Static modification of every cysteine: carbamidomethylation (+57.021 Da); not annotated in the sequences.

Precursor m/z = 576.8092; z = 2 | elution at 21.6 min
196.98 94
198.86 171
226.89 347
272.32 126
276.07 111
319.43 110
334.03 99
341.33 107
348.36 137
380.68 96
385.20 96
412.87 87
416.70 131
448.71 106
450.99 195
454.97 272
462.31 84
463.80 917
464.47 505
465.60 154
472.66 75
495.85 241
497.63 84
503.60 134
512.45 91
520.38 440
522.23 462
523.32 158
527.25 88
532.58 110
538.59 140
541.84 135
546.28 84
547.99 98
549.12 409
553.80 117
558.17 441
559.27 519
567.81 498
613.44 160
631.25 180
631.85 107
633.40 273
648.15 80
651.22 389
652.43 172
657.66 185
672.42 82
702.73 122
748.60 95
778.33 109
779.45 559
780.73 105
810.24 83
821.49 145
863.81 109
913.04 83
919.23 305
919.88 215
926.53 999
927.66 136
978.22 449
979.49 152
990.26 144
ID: IIFKETMDR, 99%
PTMs: none | Formula: C51H85N13O15S | Theoretical neutral mass: 1151.6009 Da | Cleavages seen: 6 of 8 | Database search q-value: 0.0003 | From protein: Carbamoyl phosphate synthase large chain (carB, B2UPH5) | Position in protein: 130-138 | Residues whose order the peaks leave open: T6-D8
Peak labels:
- 522.23: y4
- 651.22: y5
- 779.45: y6
- 926.53: y7
- 463.80: y7 2+
- 520.38: y8 2+
- 226.89: b2
- 631.25: b5
- 978.22: b8
- 567.81: prec-H2O 2+
- 523.32: y4 isotope
- 927.66: y7 isotope

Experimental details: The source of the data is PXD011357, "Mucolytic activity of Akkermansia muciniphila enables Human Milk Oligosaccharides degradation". The sample is from Akkermansia muciniphila ATCC BAA-835. The digestion used trypsin. Note that the data were acquired on LTQ Orbitrap with CID fragmentation. Fragment m/z values are accurate only to about 0.5.